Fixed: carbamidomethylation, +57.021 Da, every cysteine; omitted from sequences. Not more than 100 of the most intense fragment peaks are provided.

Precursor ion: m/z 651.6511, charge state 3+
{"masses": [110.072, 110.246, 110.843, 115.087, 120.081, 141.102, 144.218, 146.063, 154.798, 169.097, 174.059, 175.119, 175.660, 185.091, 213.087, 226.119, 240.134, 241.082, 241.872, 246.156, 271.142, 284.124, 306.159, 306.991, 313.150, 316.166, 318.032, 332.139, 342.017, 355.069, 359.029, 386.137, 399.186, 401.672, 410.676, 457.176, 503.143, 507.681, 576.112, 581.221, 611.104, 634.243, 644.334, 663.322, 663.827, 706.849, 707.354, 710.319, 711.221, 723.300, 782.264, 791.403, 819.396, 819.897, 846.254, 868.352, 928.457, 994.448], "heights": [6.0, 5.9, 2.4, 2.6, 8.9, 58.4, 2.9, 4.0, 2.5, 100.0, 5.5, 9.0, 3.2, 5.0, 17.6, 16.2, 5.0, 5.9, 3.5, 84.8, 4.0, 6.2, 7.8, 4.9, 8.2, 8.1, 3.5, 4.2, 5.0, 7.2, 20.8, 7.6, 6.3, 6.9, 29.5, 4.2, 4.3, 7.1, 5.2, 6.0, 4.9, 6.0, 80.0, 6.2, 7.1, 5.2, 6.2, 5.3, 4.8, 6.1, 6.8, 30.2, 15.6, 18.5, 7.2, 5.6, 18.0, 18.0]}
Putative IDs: {"PAFPQSPNWHFPVSDAR": 0.99}
PTMs: none
Monoisotopic mass: 1951.9329 Da
Precursor error: -0.7 ppm
Share of listed intensity explained: 65%
Backbone bonds with an ion: 8 of 16
Protein: Homeobox protein MOX-1 (MEOX1, P50221)
Protein positions: 86-102
Neutral mass: 1951.931 Da
Order taken from the database: P1-A2, P4-S6, P7-W9, P12-D15
Labelled peaks: {"y(1)": 175.12, "y(2)": 246.16, "y(6)": 644.33, "y(7)": 791.40, "y(8)": 928.46, "y(11)(2+)": 663.32, "y(14)(2+)": 819.40, "b(2)": 169.10, "b(3)": 316.17, "b(7)-H2O": 707.35, "a(2)": 141.10, "int. SP": 185.09, "int. PQ": 226.12, "int. PQS": 313.15, "int. PVSD": 399.19, "imm(H)": 110.07, "imm(F)": 120.08, "y(11)(2+)+i": 663.83, "y(14)(2+)+i": 819.90}

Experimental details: Organism: Homo sapiens. Precursor fragmentation: HCD.